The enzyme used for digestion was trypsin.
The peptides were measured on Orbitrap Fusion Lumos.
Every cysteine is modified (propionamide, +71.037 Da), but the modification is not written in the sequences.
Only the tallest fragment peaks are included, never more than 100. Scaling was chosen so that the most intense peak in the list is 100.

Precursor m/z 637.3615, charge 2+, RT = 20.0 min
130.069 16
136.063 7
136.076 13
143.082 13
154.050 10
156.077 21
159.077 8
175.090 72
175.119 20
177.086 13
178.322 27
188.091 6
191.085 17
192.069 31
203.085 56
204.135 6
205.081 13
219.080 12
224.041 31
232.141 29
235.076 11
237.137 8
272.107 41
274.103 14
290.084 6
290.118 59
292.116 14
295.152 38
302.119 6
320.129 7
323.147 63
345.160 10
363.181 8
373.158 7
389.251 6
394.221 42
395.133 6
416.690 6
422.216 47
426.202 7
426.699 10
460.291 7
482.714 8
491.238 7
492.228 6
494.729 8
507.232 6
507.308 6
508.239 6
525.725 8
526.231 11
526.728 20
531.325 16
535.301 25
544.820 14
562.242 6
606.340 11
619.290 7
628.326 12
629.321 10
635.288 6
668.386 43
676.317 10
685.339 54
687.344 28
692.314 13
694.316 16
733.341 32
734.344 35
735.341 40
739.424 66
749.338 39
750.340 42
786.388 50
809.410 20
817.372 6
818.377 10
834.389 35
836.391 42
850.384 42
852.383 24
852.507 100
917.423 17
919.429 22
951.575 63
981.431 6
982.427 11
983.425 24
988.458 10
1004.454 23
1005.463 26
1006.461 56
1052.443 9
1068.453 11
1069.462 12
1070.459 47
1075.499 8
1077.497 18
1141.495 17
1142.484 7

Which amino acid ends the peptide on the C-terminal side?
It is arginine (R).

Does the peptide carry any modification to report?
No, none to report.

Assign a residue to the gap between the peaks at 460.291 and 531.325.
The gap amounts to 71.034; the matching residue is alanine (A) at residue mass 71.037.

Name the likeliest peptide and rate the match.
{"AGGHVLAHAATIR": "99%"}

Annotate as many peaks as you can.
175.119 = y1; 295.152 = a4; 323.147 = b4; 389.251 = y3; 394.221 = a5; 422.216 = b5; 460.291 = y4; 507.308 = a6; 531.325 = y5; 535.301 = b6; 544.820 = y10++; 606.340 = b7; 668.386 = y6; 739.424 = y7; 852.507 = y8; 951.575 = y9

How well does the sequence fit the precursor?
Theoretical m/z = 637.3598, thus error = +2.6 ppm.

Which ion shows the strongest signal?
The peak at m/z 852.507 comes from y8, that is, the last 8 residues (LAHAATIR), charge 1+.

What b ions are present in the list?
b4, b5, b6 and b7.